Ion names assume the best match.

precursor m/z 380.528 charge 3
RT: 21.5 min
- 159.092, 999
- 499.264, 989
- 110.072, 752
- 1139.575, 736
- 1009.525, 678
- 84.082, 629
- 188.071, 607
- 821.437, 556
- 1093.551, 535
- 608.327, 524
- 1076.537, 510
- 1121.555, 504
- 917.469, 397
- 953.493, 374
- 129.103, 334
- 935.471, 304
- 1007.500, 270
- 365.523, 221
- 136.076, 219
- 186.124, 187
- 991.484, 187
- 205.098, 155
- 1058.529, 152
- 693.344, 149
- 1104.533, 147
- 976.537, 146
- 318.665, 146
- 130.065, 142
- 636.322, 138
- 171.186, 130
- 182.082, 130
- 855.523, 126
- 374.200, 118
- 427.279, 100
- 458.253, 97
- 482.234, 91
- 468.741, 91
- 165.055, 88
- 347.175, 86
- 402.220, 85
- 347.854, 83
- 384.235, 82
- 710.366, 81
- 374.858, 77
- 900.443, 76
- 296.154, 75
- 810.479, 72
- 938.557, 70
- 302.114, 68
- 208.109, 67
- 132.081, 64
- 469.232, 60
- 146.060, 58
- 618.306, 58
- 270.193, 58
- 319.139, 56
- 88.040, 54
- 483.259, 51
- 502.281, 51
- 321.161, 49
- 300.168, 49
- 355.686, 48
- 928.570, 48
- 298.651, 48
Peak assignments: 205.10 -> y1 | 319.14 -> y2 | 321.16 -> y5^2+ | 270.19 -> b2 | 384.24 -> b3 | 499.26 -> b4 | 636.32 -> b5 | 318.67 -> b5^2+ | 693.34 -> b6 | 347.18 -> b6^2+ | 821.44 -> b7 | 302.11 -> y2-NH3 | 482.23 -> b4-NH3 | 618.31 -> b5-H2O | 402.22 -> b7-H2O^2+ | 917.47 -> b8-H2O | 608.33 -> a5 | 1139.58 -> p | 300.17 -> int(GKN) | 84.08 -> Imm-K-NH3 | 88.04 -> Imm-D | 110.07 -> Imm-H | 159.09 -> Imm-W
Candidate sequences: {"RLNDHGKNW": "99%"}
PTMs: none
Molecular formula: C49H74N18O14
Share of listed intensity explained: 48%
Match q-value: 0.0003
Precursor neutral mass: 1138.562 Da

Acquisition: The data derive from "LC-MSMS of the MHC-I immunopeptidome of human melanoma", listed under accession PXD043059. The sample comes from Homo sapiens. Sample details: extract: MHC class I immunoprecipitated peptides. Digestion: none; peptides measured without protease treatment. The data come from orbitrap.